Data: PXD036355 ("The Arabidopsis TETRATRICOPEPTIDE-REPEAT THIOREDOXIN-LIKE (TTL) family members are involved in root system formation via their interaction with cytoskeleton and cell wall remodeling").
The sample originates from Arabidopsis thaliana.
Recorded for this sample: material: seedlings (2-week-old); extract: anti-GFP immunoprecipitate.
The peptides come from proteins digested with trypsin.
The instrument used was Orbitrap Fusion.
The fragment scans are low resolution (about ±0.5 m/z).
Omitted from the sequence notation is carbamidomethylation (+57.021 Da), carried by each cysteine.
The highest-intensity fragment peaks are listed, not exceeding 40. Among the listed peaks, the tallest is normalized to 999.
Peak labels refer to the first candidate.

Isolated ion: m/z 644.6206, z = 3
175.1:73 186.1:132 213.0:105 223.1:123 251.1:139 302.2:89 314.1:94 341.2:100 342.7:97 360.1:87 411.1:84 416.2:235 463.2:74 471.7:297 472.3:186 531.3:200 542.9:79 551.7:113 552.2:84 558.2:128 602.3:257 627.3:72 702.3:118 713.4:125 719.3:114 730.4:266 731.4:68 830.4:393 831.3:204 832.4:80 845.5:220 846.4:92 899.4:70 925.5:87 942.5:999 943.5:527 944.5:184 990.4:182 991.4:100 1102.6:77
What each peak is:
ion	m/z
y1 +R	175.1
y3 +LQ	416.2
y4 +D	531.3
y5 +A	602.3
y6 +Q	730.4
y7 +D	845.5
y8 +P	942.5
y8^2+	471.7
y9 +C	1102.6
y9^2+	551.7
b2 +HI	251.1
b3 +C	411.1
b4 +F	558.2
b6 +SG	702.3
b7 +Q	830.4
b8 +C	990.4
y6-NH3	713.4
y9-H2O^2+	542.9
b5-H2O	627.3
a2	223.1
y6 isotope	731.4
b7 isotope	831.3
y7 isotope	846.4
y8 isotope	943.5
b8 isotope	991.4
Proposed peptide: HICFSGQCPDQADLQR
Confidence in the match: high
Elemental formula: C79H122N26O27S2 | Calculated mass: 1930.8414 Da | Error: -0.7 ppm | Intensity explained: 77% | Bond coverage: 12 of 15 | Order taken from the database: H1-I2, S5-G6, L14-Q15